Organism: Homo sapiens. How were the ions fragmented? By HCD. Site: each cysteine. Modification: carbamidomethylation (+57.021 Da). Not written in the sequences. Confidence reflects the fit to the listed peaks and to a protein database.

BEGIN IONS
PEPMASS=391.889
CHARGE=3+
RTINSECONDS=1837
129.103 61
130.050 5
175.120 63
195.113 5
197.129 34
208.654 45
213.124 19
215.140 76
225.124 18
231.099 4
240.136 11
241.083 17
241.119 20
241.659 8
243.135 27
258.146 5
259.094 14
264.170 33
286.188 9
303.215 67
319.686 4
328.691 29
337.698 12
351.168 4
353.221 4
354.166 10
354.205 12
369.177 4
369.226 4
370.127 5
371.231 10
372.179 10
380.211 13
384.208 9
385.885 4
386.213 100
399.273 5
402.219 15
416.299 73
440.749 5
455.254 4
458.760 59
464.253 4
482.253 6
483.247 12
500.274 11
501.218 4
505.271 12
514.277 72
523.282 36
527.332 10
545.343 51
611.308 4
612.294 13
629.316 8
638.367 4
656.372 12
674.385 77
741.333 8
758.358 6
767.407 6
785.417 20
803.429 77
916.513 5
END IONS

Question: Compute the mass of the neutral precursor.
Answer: 1172.645 Da = 3 × (m/z − 1.00728).

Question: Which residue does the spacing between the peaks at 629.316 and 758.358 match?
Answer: The distance between the peaks is 129.042, which fits the residue mass of glutamate (E), 129.043.

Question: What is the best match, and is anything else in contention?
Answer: KELEEELKR
Match probability: 0.99

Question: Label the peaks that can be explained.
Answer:
386.213,p-NH3+++
803.429,y6
674.385,y5
215.140,int(EL-CO)
416.299,y3
514.277,y8-H2O++
303.215,y2
175.120,y1
458.760,y7++
545.343,y4
208.654,y3++
523.282,y8++
264.170,y4-H2O++
328.691,y5-H2O++
243.135,int(EL)
785.417,y6-H2O
241.119,b2-NH3
225.124,int(EL-H2O)
241.083,int(EE-H2O)
402.219,y6++
259.094,int(EE)
612.294,b5-NH3
483.247,b4-NH3
354.205,b3-NH3
337.698,y5++
656.372,y5-H2O
500.274,b4
240.136,b2-H2O
527.332,y4-H2O
354.166,int(ELE-H2O)
372.179,int(ELE)
371.231,b3
286.188,y2-NH3
741.333,b6-NH3
629.316,b5
758.358,b6
258.146,b2
399.273,y3-NH3
916.513,y7
611.308,b5-H2O
231.099,int(EE-CO)
385.885,p-H2O+++
353.221,b3-H2O
501.218,int(ELEE)

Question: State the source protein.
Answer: C-Jun-amino-terminal kinase-interacting protein 3 (MAPK8IP3, Q9UPT6), residues 477 to 485.

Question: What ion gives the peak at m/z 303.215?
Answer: Identity of m/z 303.215: y2 - the last 2 residues (KR), charge 1+.

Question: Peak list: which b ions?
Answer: b2, b3, b4, b5 and b6.

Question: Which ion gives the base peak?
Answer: That's p-NH3+++ at m/z 386.213, in other words the whole peptide after loss of ammonia.